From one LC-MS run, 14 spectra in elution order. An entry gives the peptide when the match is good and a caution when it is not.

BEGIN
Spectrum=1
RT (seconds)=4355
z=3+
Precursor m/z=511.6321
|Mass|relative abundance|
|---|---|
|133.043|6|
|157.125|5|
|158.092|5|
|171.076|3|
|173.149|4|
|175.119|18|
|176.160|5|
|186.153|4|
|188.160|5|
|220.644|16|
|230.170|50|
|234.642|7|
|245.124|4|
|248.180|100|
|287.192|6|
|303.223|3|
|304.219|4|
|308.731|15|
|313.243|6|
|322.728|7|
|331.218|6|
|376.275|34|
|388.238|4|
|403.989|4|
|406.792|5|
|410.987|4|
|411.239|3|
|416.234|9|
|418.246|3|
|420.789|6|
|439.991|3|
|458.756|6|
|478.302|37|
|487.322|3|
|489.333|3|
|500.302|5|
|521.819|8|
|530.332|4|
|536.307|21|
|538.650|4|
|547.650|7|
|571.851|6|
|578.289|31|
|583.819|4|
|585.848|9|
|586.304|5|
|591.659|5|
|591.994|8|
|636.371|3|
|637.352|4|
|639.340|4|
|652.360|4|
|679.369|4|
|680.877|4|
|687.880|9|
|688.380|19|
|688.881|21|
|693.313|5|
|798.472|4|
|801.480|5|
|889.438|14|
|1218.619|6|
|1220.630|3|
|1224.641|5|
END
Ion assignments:
- 230.170: cleaved tag
- 478.302: b5^2+
- 578.289: y5
- 175.119: y1
- 889.438: y8
- 585.848: b7^2+
- 416.234: y9^3+
- 521.819: b6^2+
- 322.728: b2^2+
- 287.192: b1
- 420.789: b4^2+
- 693.313: y6
- 158.092: y1-NH3
- 245.124: y2-NH3
- 636.371: b8^2+
Possible sequences:
- [TMT6plex]-GK[TMT6plex]PVDSQTSR (99%)
Precursor error: +1.3 ppm
Backbone bonds with an ion: 8 of 9
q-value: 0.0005
Observed mass: 1531.874 Da
Residues the ladder does not order: P3-V4

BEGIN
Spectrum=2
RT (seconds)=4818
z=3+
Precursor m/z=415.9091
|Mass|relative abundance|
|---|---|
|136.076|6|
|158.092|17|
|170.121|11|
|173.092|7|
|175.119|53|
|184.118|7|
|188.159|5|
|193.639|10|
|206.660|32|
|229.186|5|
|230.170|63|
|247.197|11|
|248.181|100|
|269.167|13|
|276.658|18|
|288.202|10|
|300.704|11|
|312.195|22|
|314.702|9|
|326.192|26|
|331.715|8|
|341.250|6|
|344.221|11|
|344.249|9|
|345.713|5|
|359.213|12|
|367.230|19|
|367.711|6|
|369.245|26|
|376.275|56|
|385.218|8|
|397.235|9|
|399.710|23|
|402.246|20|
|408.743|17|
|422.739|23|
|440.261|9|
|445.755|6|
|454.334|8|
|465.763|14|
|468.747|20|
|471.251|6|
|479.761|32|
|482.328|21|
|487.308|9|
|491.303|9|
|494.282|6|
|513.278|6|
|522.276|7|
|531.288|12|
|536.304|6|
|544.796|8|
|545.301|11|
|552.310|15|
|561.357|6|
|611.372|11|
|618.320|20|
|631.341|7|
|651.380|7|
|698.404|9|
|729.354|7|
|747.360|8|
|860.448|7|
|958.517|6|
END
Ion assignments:
- 230.170: cleaved tag
- 175.119: y1
- 479.761: b6^2+
- 422.739: b5^2+
- 482.328: b2-NH3
- 402.246: y3
- 618.320: y5
- 158.092: y1-NH3
- 531.288: y4
- 611.372: b3-NH3
- 193.639: b1^2+
- 288.202: y2
- 698.404: b4-NH3
- 314.702: b3^2+
- 385.218: y3-NH3
- 747.360: y6
- 729.354: y6-H2O
- 860.448: y7
- 471.251: b6-NH3^2+
- 958.517: b6
- 536.304: b7^2+
- 513.278: y4-H2O
Possible sequences:
- [TMT6plex]-RIESENLR (99%)
Precursor error: +1.2 ppm
Backbone bonds with an ion: 7 of 7
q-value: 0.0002
Observed mass: 1244.705 Da
Residues the ladder does not order: none

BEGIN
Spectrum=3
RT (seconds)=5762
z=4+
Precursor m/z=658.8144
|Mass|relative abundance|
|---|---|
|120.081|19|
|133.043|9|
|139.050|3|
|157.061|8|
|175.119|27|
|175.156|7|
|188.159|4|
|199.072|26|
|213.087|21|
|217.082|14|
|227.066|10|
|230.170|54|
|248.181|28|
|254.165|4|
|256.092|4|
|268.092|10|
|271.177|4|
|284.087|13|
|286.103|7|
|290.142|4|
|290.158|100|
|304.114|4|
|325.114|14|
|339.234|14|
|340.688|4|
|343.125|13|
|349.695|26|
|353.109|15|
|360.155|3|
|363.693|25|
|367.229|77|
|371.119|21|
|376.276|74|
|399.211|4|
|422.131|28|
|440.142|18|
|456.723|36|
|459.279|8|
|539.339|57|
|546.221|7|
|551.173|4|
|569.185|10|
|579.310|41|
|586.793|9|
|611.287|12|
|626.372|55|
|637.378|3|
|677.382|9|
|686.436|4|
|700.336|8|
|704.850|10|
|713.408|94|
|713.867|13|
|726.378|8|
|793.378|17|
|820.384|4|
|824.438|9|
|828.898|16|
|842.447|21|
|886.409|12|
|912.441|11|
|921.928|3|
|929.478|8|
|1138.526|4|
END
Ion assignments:
- 290.158: b3^2+
- 367.229: b1
- 230.170: cleaved tag
- 579.310: b3
- 456.723: b6^2+
- 175.119: y1
- 363.693: b4^2+
- 120.081: imm. F
- 339.234: a1
- 912.441: b6
- 133.043: imm. C(cam)
- 586.793: y9^2+
- 700.336: y5-NH3
- 459.279: y3
- 726.378: b4
- 546.221: internal-PDFAD
- 399.211: b5^2+
- 360.155: internal-PDF
Possible sequences:
- [TMT6plex]-HPDFADAC[Carbamidomethyl]GLM[Oxidation]NNNIEEQRR (90%)
Precursor error: +6.2 ppm
Backbone bonds with an ion: 8 of 19
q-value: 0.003
Observed mass: 2631.228 Da
Residues the ladder does not order: P2-D3, A7-M11, N12-E17, Q18-R19

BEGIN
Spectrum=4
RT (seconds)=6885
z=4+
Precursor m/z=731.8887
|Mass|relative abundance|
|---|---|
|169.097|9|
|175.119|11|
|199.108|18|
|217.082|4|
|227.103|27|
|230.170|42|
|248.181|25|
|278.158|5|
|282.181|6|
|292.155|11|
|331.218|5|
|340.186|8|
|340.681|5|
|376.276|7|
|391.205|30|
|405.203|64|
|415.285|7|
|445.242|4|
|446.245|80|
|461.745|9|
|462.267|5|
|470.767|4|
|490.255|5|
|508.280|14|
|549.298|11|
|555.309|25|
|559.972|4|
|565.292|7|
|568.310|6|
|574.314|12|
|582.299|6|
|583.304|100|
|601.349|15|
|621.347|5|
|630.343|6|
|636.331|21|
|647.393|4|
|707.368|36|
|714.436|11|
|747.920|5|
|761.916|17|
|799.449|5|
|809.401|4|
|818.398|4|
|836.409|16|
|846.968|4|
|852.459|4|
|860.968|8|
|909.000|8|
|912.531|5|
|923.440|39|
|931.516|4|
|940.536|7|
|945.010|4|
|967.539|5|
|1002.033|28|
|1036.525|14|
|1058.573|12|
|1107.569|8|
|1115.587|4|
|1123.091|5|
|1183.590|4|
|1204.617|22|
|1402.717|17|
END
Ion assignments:
- 583.304: b3
- 446.245: b2
- 405.203: b5^2+
- 230.170: cleaved tag
- 923.440: y9
- 707.368: y7
- 1002.033: y18^2+
- 227.103: internal-PE
- 555.309: a3
- 1204.617: y12
- 636.331: y6
- 199.108: internal-PT
- 1402.717: y14
- 761.916: b10^2+
- 836.409: y8
- 601.349: internal-GEGK[TMT6plex]
- 508.280: b10^3+
- 1036.525: y10
- 574.314: b12^3+
- 1058.573: y19^2+
- 175.119: y1
- 549.298: y5
- 292.155: b3^2+
- 169.097: internal-PA
- 461.745: b6^2+
- 860.968: b12^2+
- 340.186: internal-PEI
- 1107.569: y11
- 909.000: y16^2+
- 415.285: internal-GK[TMT6plex]
- 565.292: b3-H2O
- 630.343: b14^3+
- 282.181: internal-PAL
- 490.255: b7^2+
- 340.681: b4^2+
- 1123.091: y20^2+
- 331.218: b1
- 462.267: y4
- 852.459: b12-NH3^2+
- 217.082: internal-SE
- 945.010: b14^2+
- 809.401: b5
- 445.242: y4-NH3
- 818.398: y8-H2O
Possible sequences:
- [TMT6plex]-TDHPEIGEGK[TMT6plex]PTPALSEASSSSIR (99%)
Precursor error: -1.2 ppm
Backbone bonds with an ion: 19 of 23
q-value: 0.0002
Observed mass: 2923.526 Da
Residues the ladder does not order: G9-K10, P11-T12, S21-I23

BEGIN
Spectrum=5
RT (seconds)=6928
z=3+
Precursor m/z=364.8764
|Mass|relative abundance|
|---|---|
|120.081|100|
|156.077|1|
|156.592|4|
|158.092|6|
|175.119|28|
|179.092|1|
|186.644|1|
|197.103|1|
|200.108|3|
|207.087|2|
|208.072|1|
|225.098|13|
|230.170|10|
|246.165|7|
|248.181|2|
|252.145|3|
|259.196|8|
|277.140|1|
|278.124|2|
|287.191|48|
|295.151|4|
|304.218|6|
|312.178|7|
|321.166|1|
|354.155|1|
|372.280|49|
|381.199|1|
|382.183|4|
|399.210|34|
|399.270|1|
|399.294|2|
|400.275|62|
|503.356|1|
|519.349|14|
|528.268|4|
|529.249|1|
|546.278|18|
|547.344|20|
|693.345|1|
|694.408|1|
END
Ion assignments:
- 120.081: imm. F
- 400.275: b2
- 372.280: a2
- 287.191: b1
- 399.210: y3
- 175.119: y1
- 547.344: b3
- 546.278: y4
- 519.349: a3
- 225.098: internal-SH
- 230.170: cleaved tag
- 259.196: a1
- 312.178: y2
- 158.092: y1-NH3
- 295.151: y2-NH3
- 528.268: y4-H2O
- 382.183: y3-NH3
- 156.592: y2^2+
- 200.108: y3^2+
- 207.087: internal-SH-H2O
- 381.199: y3-H2O
- 529.249: y4-NH3
- 693.345: y5
- 197.103: internal-SH-CO
- 694.408: b4
Possible sequences:
- [TMT6plex]-GIFFSHR (99%)
Precursor error: -0.5 ppm
Backbone bonds with an ion: 6 of 6
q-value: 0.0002
Observed mass: 1091.607 Da
Residues the ladder does not order: none

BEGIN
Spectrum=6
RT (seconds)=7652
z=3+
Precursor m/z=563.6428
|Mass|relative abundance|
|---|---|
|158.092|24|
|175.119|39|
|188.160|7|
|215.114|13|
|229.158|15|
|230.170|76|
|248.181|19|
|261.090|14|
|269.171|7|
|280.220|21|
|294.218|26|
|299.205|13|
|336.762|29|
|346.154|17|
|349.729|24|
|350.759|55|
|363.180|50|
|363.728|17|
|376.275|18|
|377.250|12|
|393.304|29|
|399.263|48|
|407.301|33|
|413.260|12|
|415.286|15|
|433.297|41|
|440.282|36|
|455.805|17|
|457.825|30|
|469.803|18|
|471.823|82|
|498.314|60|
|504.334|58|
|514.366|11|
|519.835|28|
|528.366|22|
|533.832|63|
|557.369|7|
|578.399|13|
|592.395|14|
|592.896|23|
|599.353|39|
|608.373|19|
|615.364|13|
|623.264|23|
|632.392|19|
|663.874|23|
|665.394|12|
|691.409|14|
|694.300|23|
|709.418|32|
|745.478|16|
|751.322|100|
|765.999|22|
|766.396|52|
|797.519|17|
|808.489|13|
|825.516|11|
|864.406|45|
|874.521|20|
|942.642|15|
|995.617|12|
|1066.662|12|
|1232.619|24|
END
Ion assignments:
- 751.322: y7
- 230.170: cleaved tag
- 533.832: b9^2+
- 498.314: b8^2+
- 363.180: y3
- 864.406: y8
- 599.353: b10^2+
- 175.119: y1
- 440.282: b2-NH3
- 709.418: b5-NH3
- 1232.619: y12
- 158.092: y1-NH3
- 694.300: y6
- 623.264: y5
- 663.874: b11^2+
- 608.373: b4-NH3
- 469.803: b7^2+
- 797.519: a6
- 346.154: y3-NH3
- 363.728: b5^2+
- 229.158: b2^2+
- 261.090: internal-ME
- 808.489: b6-NH3
- 215.114: y2-NH3
- 413.260: b6^2+
- 995.617: b8
- 1066.662: b9
- 825.516: b6
- 269.171: b3-NH3^2+
Possible sequences:
- [TMT6plex]-ARPATVLGAMEMGR (99%)
Precursor error: +0.1 ppm
Backbone bonds with an ion: 9 of 13
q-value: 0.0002
Observed mass: 1687.907 Da
Residues the ladder does not order: A1-R2, P3-T5, M12-G13

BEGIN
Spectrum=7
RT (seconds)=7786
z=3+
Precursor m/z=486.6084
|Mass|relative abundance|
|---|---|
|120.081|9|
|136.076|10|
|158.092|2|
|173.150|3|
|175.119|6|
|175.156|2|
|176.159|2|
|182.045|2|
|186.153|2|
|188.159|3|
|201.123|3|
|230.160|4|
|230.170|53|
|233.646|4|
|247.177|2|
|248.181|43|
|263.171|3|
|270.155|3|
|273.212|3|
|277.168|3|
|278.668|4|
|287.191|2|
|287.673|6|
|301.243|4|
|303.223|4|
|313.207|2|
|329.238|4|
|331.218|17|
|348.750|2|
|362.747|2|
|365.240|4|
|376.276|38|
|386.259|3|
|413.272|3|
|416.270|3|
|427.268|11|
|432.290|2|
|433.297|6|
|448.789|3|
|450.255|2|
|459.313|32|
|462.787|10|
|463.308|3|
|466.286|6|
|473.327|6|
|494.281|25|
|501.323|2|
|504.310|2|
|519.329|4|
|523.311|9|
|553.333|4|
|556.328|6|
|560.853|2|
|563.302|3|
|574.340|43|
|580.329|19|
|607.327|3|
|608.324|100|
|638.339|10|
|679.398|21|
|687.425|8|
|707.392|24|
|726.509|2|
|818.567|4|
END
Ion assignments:
- 608.324: b3
- 230.170: cleaved tag
- 574.340: y3-CH4SO
- 376.276: y1
- 459.313: y2-CH4SO
- 494.281: b2
- 707.392: b4
- 679.398: a4
- 580.329: a3
- 331.218: b1
- 638.339: y3
- 136.076: imm. Y
- 523.311: y2
- 687.425: y4-CH4SO
- 466.286: a2
- 303.223: a1
Possible sequences:
- [TMT6plex]-TYNVLDM[Oxidation]K[TMT6plex] (99%)
Precursor error: +2.2 ppm
Backbone bonds with an ion: 7 of 7
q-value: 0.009
Observed mass: 1456.803 Da
Residues the ladder does not order: none

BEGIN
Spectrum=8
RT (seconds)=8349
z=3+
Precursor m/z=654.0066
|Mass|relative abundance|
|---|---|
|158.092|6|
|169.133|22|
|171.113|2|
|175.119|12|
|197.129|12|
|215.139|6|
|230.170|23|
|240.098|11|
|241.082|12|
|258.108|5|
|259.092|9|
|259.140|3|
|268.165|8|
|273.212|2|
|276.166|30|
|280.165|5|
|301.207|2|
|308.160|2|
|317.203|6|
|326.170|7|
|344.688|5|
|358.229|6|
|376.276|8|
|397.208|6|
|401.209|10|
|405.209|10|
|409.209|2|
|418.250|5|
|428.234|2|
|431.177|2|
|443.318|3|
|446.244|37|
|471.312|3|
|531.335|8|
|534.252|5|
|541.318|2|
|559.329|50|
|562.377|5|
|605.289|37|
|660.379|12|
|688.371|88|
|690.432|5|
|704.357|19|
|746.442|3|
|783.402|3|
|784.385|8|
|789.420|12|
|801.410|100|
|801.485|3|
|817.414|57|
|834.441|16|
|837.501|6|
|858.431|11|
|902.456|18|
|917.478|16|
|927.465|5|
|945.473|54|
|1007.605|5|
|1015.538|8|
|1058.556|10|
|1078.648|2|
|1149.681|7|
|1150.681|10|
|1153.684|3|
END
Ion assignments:
- 801.410: y7
- 688.371: b4
- 817.414: b5
- 945.473: b6
- 559.329: b3
- 446.244: b2
- 605.289: y5
- 276.166: y2
- 230.170: cleaved tag
- 169.133: internal-PV-CO
- 704.357: y6
- 902.456: y8
- 917.478: a6
- 175.119: y1
- 241.082: internal-EE-H2O
- 789.420: a5
- 660.379: a4
- 197.129: internal-PV
- 240.098: internal-EQ-H2O
- 1058.556: b7
- 401.209: y7^2+
- 405.209: y3
- 259.092: internal-EE
- 1015.538: y9
- 531.335: a3
- 268.165: internal-PVA
- 784.385: y7-NH3
- 397.208: internal-PVAE
- 158.092: y1-NH3
- 215.139: internal-LT
- 317.203: b1
- 418.250: a2
- 258.108: internal-EQ
- 927.465: b6-H2O
- 534.252: y4
- 259.140: y2-NH3
- 783.402: y7-H2O
- 431.177: internal-AEET
- 541.318: b3-H2O
- 171.113: internal-VA
- 428.234: b2-H2O
Possible sequences:
- [TMT6plex]-SELEEQLTPVAEETR (99%)
Precursor error: -1.0 ppm
Backbone bonds with an ion: 14 of 14
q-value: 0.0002
Observed mass: 1958.998 Da
Residues the ladder does not order: none
Likely co-fragmented peptide: [TMT6plex]-AGIFQSVK[TMT6plex]/2 at m/z 654.41, with b2 358.229, y1 376.276, b3 471.312, y3 562.377, y4 690.432, b5 746.442, y5 837.501, y7 1007.605

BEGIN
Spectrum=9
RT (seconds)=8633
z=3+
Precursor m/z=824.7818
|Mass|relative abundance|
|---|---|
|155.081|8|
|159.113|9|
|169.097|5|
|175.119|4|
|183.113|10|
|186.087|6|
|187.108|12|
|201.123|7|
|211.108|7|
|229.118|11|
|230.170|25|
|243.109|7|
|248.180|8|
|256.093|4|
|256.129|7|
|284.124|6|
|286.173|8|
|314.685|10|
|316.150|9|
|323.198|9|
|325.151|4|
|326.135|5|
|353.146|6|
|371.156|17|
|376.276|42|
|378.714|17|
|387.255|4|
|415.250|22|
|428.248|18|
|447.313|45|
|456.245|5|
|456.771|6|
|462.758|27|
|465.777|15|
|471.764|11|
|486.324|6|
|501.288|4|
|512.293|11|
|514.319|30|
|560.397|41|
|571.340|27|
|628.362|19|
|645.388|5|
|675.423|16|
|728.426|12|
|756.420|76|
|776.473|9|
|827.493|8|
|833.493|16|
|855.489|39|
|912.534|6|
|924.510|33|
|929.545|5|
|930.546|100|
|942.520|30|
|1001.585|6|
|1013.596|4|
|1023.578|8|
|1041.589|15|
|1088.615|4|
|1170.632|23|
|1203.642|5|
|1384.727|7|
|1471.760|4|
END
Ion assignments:
- 930.546: y7
- 756.420: b6
- 447.313: y2
- 376.276: y1
- 560.397: y3
- 855.489: b7
- 924.510: b8-H2O
- 514.319: b3
- 942.520: b8
- 571.340: b4
- 230.170: cleaved tag
- 1170.632: b10
- 415.250: b2
- 628.362: b5
- 371.156: internal-DSAP
- 833.493: y6
- 675.423: y4
- 1041.589: b9
- 465.777: y7^2+
- 728.426: a6
- 187.108: internal-VS
- 229.118: internal-VE
- 316.150: internal-SVE
- 159.113: internal-VS-CO
- 776.473: y5
- 1023.578: b9-H2O
- 155.081: internal-PG
- 827.493: a7
- 256.129: internal-SAP
- 211.108: internal-VE-H2O
- 201.123: internal-VE-CO
- 243.109: internal-GGQ
- 1384.727: b12
- 912.534: y7-H2O
- 486.324: a3
- 456.771: y7-H2O^2+
- 1001.585: y8
- 186.087: internal-GQ
- 1203.642: y10
- 169.097: internal-AP
- 1088.615: y9
- 1013.596: a9
- 1471.760: b13
- 387.255: a2
Possible sequences:
- [TMT6plex]-GQVGGQVSVEVDSAPGTDLAK[TMT6plex] (99%)
Precursor error: -1.5 ppm
Backbone bonds with an ion: 19 of 20
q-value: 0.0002
Observed mass: 2471.324 Da
Residues the ladder does not order: G1-Q2

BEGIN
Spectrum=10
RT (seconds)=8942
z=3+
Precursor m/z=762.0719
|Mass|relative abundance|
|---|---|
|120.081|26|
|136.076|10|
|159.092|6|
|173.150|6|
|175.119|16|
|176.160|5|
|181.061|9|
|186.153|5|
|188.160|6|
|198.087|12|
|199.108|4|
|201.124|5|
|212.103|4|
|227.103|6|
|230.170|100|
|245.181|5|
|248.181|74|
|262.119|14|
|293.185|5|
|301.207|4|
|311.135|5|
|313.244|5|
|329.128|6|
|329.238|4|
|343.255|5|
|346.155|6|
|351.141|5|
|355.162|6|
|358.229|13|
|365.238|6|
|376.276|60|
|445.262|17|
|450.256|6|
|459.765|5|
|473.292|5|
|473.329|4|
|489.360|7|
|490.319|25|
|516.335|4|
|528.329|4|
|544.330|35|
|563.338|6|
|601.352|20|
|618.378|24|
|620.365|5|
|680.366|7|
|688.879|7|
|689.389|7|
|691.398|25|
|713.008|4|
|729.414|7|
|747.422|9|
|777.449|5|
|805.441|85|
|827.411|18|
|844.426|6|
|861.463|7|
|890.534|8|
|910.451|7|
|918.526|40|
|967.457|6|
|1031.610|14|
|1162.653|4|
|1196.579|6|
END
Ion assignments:
- 230.170: cleaved tag
- 805.441: b5
- 376.276: y1
- 918.526: b6
- 544.330: b3
- 120.081: imm. F
- 490.319: y2
- 691.398: b4
- 618.378: y3
- 601.352: y3-NH3
- 445.262: b2
- 262.119: internal-FN
- 1031.610: b7
- 358.229: b1
- 747.422: y4
- 890.534: a6
- 729.414: y4-H2O
- 861.463: y5
- 777.449: a5
- 473.292: y2-NH3
- 1162.653: b8
- 516.335: a3
Possible sequences:
- [TMT6plex]-QSVFNIIMNM[Oxidation]NEQNK[TMT6plex] (80%)
- [TMT6plex]-QSVFNIIM[Oxidation]NMNEQNK[TMT6plex] (10%)
Localization is not certain.
Observed mass: 2283.194 Da

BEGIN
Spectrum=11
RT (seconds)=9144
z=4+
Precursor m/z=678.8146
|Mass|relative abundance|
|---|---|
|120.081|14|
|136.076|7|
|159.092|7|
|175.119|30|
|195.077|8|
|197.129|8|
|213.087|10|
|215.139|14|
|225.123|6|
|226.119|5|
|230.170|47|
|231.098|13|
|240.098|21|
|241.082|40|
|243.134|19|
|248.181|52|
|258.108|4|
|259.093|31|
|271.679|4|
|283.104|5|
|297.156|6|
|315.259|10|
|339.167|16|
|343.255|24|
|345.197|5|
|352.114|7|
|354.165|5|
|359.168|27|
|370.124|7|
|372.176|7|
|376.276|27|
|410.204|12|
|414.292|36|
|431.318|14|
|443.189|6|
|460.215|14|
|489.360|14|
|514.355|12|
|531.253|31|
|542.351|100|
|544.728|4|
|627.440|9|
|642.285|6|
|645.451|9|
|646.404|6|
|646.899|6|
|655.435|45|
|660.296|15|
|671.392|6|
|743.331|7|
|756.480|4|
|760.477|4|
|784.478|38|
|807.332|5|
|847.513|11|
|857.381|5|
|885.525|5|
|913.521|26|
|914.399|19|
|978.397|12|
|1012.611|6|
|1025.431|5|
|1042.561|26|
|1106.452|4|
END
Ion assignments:
- 542.351: b3
- 230.170: cleaved tag
- 655.435: b4
- 784.478: b5
- 414.292: b2
- 531.253: y5-CH4SO
- 175.119: y1
- 359.168: y3-H2O
- 1042.561: b7
- 913.521: b6
- 343.255: b1
- 660.296: y6-CH4SO
- 460.215: y4-CH4SO
- 514.355: a3
- 978.397: y9-CH4SO
- 315.259: a1
- 627.440: a4
- 372.176: internal-LEE
- 885.525: a6
- 354.165: internal-LEE-H2O
- 807.332: y7-CH4SO
- 756.480: a5
- 1106.452: y10-CH4SO
Possible sequences:
- [TMT6plex]-IAQLEEELEEEQGNM[Oxidation]EAM[Oxidation]SDR (90%)
Precursor error: +6.9 ppm
Backbone bonds with an ion: 8 of 20
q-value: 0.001
Observed mass: 2711.229 Da
Residues the ladder does not order: L8-D20

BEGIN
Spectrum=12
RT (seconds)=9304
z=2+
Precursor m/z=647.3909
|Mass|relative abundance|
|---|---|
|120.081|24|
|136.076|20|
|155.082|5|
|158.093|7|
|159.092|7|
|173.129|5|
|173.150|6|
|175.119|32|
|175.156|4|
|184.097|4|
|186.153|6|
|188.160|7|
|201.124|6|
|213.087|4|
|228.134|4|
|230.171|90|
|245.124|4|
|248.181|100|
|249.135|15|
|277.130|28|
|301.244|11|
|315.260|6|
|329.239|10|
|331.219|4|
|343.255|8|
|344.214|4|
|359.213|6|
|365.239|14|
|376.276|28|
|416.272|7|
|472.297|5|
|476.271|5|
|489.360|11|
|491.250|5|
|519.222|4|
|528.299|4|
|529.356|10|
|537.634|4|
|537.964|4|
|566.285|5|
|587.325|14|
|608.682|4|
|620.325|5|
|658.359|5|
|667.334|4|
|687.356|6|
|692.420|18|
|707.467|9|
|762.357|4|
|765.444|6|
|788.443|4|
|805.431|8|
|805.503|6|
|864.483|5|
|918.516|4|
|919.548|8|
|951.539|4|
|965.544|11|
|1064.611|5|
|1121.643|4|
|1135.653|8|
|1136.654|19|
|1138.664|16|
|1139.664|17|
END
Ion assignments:
- 230.171: cleaved tag
- 175.119: y1
- 136.076: imm. Y
- 692.420: b4
- 301.244: a1
- 965.544: y8
- 529.356: b3
- 329.239: b1
- 919.548: b6
- 416.272: b2
- 158.093: y1-NH3
- 805.503: b5
- 245.124: y2-NH3
Possible sequences:
- [TMT6plex]-VSLYLNLSR (99%)
Precursor error: +1.3 ppm
Backbone bonds with an ion: 7 of 8
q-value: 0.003
Observed mass: 1292.767 Da
Residues the ladder does not order: L7-S8

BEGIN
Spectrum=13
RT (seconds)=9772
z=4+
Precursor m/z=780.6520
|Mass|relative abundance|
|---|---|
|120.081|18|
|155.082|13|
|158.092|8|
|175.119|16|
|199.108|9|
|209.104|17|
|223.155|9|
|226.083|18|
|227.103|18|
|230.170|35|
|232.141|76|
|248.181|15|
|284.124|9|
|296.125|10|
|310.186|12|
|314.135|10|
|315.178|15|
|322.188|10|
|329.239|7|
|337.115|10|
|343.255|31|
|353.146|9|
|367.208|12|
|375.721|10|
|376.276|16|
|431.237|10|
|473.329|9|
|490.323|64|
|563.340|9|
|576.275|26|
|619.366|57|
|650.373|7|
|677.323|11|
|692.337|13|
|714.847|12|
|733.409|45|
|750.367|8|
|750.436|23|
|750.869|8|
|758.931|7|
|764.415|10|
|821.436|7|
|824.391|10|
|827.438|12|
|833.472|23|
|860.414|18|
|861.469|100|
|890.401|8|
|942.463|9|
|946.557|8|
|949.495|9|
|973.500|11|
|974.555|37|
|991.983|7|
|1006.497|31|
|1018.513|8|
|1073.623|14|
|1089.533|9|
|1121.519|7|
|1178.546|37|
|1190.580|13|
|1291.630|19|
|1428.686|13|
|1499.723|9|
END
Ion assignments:
- 861.469: b5
- 232.141: y2
- 490.323: b2
- 619.366: b3
- 733.409: b4
- 974.555: b6
- 1178.546: y12-CH4SO
- 230.170: cleaved tag
- 343.255: b1
- 1006.497: y10-CH4SO
- 576.275: y6
- 833.472: a5
- 1291.630: y13-CH4SO
- 120.081: imm. F
- 227.103: internal-PE
- 209.104: internal-AH
- 175.119: y1
- 1073.623: b7
- 1428.686: y14-CH4SO
- 155.082: internal-GP
- 677.323: y7
- 322.188: internal-IAH
- 314.135: internal-PES
- 824.391: y8
- 296.125: internal-PES-H2O
- 1499.723: y15-CH4SO
- 284.124: internal-GPE
- 199.108: internal-PE-CO
- 158.092: y1-NH3
- 946.557: a6
- 1121.519: y11-CH4SO
Possible sequences:
- [TMT6plex]-LFENQLVGPESIAHIGDVM[Oxidation]FTGTADGR (90%)
Precursor error: +6.2 ppm
Backbone bonds with an ion: 12 of 26
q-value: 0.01
Observed mass: 3118.579 Da
Residues the ladder does not order: G8-M19, G22-D25

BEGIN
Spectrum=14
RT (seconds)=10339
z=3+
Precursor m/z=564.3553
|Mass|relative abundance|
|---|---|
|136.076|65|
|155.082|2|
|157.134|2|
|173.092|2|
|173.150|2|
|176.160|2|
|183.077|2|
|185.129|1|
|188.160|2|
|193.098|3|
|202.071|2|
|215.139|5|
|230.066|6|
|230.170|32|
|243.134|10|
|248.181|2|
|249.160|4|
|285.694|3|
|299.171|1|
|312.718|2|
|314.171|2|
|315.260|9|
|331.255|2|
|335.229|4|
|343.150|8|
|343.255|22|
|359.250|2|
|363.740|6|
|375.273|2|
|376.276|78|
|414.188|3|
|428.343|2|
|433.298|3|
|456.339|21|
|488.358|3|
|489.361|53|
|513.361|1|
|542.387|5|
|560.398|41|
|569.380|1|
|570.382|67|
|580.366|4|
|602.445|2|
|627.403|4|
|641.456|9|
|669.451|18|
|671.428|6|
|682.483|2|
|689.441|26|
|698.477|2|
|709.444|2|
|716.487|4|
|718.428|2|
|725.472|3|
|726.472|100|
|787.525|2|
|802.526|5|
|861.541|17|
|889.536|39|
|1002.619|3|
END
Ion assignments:
- 726.472: b5
- 376.276: y1
- 570.382: b3
- 136.076: imm. Y
- 489.361: y2
- 560.398: y3
- 889.536: b6
- 230.170: cleaved tag
- 689.441: y4
- 343.255: b1
- 456.339: b2
- 669.451: b4
- 861.541: a6
- 243.134: internal-LE
- 315.260: a1
- 641.456: a4
- 671.428: y4-H2O
- 542.387: a3
- 215.139: internal-LE-CO
- 802.526: y5
- 1002.619: b7
- 157.134: internal-AL-CO
- 428.343: a2
- 359.250: y1-NH3
- 314.171: internal-LEA
- 698.477: a5
- 709.444: b5-NH3
- 185.129: internal-AL
Possible sequences:
- [TMT6plex]-LLNVGYLEALK[TMT6plex] (99%)
Precursor error: +0.3 ppm
Backbone bonds with an ion: 10 of 10
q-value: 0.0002
Observed mass: 1690.044 Da
Residues the ladder does not order: none

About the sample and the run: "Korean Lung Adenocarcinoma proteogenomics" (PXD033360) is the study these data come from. Taxonomy: Homo sapiens. Conditions of this sample: material: lung tissue; clinical group: never-smoker lung adenocarcinoma without EGFR or ALK alteration; extract: tryptic peptides, high-pH reversed-phase fraction, global proteome; fraction: 1. Digested with trypsin. The peptide ions were fragmented by HCD; the mass spectrometer was Q Exactive.